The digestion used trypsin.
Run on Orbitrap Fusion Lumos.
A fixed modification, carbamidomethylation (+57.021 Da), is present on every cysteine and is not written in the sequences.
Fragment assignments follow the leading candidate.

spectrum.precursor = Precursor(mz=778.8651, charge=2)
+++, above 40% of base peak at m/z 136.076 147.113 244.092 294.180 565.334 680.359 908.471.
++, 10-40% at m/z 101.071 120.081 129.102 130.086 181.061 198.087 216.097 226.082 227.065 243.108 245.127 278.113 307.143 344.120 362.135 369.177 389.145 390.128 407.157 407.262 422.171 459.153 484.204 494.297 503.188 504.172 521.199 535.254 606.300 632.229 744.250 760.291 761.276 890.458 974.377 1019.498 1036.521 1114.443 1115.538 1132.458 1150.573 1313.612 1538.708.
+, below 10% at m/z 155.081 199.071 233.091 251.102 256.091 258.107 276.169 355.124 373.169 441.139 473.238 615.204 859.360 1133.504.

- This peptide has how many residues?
  A total of 13 residues.

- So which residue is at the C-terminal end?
  K (lysine).

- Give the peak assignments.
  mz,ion
147.113,y1 +K
294.180,y2 +F
407.262,y3 +I
494.297,y4 +S
565.334,y5 +A
680.359,y6 +D
908.471,y8 +EV
1036.521,y9 +Q
1150.573,y10 +N
244.092,b2 +QD
407.157,b3 +Y
521.199,b4 +N
129.102,y1-H2O
130.086,y1-NH3
276.169,y2-H2O
890.458,y8-H2O
1019.498,y9-NH3
226.082,b2-H2O
227.065,b2-NH3
389.145,b3-H2O
390.128,b3-NH3
503.188,b4-H2O
504.172,b4-NH3
632.229,b5-NH3
760.291,b6-H2O
761.276,b6-NH3
859.360,b7-H2O
974.377,b8-H2O
1132.458,b10-H2O
101.071,a1
216.097,a2
243.108,internal NQ
258.107,internal QE
278.113,internal YN
373.169,internal VDAS
120.081,immonium F
136.076,immonium Y

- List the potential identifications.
  QDYNQEVDASIFK, secure

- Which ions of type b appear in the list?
  b2, b3 and b4.

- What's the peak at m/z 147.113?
  m/z 147.113 corresponds to y1, i.e. the last residue (K), charge 1+.

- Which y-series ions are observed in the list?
  y1, y2, y3, y4, y5, y6, y8, y9 and y10.